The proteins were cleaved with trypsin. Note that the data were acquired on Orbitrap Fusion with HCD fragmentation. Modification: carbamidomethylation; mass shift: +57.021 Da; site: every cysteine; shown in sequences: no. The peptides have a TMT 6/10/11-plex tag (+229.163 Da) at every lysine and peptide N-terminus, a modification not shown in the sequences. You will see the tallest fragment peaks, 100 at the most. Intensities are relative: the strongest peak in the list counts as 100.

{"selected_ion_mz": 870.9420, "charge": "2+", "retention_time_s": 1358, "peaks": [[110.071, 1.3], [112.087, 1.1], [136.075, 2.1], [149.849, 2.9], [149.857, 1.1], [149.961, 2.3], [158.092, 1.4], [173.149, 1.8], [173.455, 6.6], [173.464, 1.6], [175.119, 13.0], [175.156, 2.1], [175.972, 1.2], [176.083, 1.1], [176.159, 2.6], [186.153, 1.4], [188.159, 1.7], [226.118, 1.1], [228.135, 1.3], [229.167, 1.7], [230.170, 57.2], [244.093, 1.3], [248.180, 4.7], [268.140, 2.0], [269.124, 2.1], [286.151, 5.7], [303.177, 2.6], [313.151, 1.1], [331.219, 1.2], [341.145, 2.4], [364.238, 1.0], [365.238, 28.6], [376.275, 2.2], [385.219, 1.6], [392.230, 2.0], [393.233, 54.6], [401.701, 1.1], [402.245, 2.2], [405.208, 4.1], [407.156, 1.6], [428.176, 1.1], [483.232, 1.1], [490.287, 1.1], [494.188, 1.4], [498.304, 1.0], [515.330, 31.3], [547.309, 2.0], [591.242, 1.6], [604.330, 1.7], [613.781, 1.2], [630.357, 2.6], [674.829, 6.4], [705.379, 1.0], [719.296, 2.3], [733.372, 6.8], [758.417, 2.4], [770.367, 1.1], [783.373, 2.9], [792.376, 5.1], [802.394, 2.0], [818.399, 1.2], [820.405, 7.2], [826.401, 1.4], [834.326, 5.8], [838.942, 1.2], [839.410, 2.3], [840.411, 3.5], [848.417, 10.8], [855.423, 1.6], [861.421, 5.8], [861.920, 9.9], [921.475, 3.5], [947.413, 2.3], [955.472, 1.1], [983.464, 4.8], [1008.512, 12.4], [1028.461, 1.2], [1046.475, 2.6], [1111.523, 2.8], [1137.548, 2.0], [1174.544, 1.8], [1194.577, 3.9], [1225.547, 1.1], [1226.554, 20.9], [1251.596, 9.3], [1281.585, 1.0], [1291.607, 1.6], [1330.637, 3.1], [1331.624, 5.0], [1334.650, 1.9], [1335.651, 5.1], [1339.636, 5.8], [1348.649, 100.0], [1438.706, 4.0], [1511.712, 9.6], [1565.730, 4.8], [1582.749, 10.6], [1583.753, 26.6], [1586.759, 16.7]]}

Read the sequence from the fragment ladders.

The precursor is at m/z 870.9420, its charge is 2+, and its neutral mass is 1739.869 Da.

y-ion series, C-terminus onward, starting at 19.018 (water plus a proton):
y1 175.119: +156.101 = R
y2 303.177: +128.058 = Q
y3 402.245: +99.068 = V
y4 515.330: +113.085 = L/I
y5 630.357: +115.027 = D
y6 758.417: +128.060 = Q
y7 921.475: +163.058 = Y
y8 1008.512: +87.037 = S
y9 1137.548: +129.036 = E
y10 1194.577: +57.029 = G
y11 1251.596: +57.019 = G
y12 1348.649: +97.053 = P
Last y ion to whole peptide (MH+): 392.23 = Y with the terminal +229.16

b ladder as read from the N-terminus, with a proton (1.007) as the base:
b1 393.233: +392.226 = Y with the terminal +229.16
b2 490.287: +97.054 = P
b3 547.309: +57.022 = G
b4 604.330: +57.021 = G
b5 733.372: +129.042 = E
b6 820.405: +87.033 = S
b7 983.464: +163.059 = Y
b8 1111.523: +128.059 = Q
b9 1226.554: +115.031 = D
b10 1339.636: +113.082 = L/I
b11 1438.706: +99.070 = V
Last b ion to MH+ minus water: 284.16 = a gap that fits Q + R (order open)

With a calculated mass of 1739.868 Da, YPGGESYQDLVQR is the matched peptide. The ladders do not distinguish L from I.

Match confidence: firm, 99%
Ions assigned: 1348.649 y12 | 230.170 whole tag | 393.233 b1 | 515.330 y4 | 365.238 a1 | 1226.554 b9 | 175.119 y1 | 1008.512 y8 | 1251.596 y11 | 820.405 b6 | 733.372 b5 | 674.829 y12(2+) | 1339.636 b10 | 286.151 y2-NH3 | 1331.624 y12-NH3 | 983.464 b7 | 1438.706 b11 | 1194.577 y10 | 921.475 y7 | 1330.637 y12-H2O | 1111.523 b8 | 630.357 y5 | 303.177 y2 | 341.145 int(PGGE) | 758.417 y6 | 402.245 y3 | 136.075 immonium Y | 802.394 b6-H2O | 1137.548 y9 | 547.309 b3 | 604.330 b4 | 591.242 int(PGGESY) | 385.219 y3-NH3 | 407.156 int(YQD) | 494.188 int(SYQD) | 158.092 y1-NH3 | 244.093 int(QD) | 228.135 int(VQ) | 955.472 a7 | 428.176 int(PGGES) | 490.287 b2 | 112.087 immonium R-NH3 | 705.379 a5 | 498.304 y4-NH3